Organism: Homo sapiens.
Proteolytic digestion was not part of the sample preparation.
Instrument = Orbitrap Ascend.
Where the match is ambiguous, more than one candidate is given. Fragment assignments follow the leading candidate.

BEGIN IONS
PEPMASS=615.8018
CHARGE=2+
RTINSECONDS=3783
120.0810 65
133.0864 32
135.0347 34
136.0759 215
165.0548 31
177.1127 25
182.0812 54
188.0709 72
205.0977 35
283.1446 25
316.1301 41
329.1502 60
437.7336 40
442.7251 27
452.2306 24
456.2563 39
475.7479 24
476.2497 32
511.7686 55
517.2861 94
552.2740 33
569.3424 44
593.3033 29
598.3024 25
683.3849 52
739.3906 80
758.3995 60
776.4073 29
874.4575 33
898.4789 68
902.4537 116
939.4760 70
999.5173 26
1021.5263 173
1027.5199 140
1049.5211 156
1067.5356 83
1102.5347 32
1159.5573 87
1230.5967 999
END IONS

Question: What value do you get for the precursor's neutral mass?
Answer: Computed: 1229.589 Da. Method: (m/z − 1.00728) × 2.

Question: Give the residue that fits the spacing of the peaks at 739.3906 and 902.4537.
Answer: The peaks are 163.0631 apart, matching tyrosine (Y) with residue mass 163.0633.

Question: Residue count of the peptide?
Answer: The peptide has 9 residues.

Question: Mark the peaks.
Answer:
182.0812 → y1
329.1502 → y2
776.4073 → y5
939.4760 → y6
1102.5347 → y7
1159.5573 → y8
739.3906 → b6
902.4537 → b7
1049.5211 → b8
442.7251 → b7-H2O++
874.4575 → a7
1021.5263 → a8
1230.5967 → prec
120.0810 → immonium F
136.0759 → immonium Y

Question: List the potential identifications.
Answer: AGYYRKYFY
How sure: 0.99

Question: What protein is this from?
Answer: Signal-induced proliferation-associated protein 1 (SIPA1, Q96FS4), residues 216 to 224.